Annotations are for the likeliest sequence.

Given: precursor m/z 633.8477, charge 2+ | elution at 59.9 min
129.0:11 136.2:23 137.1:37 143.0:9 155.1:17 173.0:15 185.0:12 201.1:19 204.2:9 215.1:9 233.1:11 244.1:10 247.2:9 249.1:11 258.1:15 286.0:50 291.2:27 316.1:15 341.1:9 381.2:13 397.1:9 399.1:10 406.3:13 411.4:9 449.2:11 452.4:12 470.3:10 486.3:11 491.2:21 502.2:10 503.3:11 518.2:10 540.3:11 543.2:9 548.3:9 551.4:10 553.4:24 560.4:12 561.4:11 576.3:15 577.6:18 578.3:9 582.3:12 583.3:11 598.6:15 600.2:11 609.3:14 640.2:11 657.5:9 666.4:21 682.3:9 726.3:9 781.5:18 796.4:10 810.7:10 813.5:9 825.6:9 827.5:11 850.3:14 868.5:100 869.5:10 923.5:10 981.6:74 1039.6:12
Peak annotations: 291.2 = y2 +K(+8)K(+8), 406.3 = y3 +D, 553.4 = y4 +F, 666.4 = y5 +I, 781.5 = y6 +D, 868.5 = y7 +S, 981.6 = y8 +I, 576.3 = y10(2+) +GI, 173.0 = b2 +DG, 286.0 = b3 +I, 486.3 = b5 +IS, 137.1 = y1-H2O, 381.2 = b4-H2O, 258.1 = a3, 155.1 = y1 or b2-H2O, 869.5 = y7 M+1
Top hit: DGIISDIFDK(+8)K(+8)
Match confidence: 0.99
Other contenders: none
Monoisotopic mass: 1265.6838 Da
Share of listed intensity explained: 46%
Protein's organism: Homo sapiens
Observed mass: 1265.681 Da
Order not shown by the fragments: none

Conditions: The origin of the sample is Homo sapiens. Enzymatic digestion was performed using trypsin. Peptides were fragmented with HCD and the spectra were recorded on Orbitrap Ascend. Fragments were measured at unit resolution, so match them within 0.5 m/z.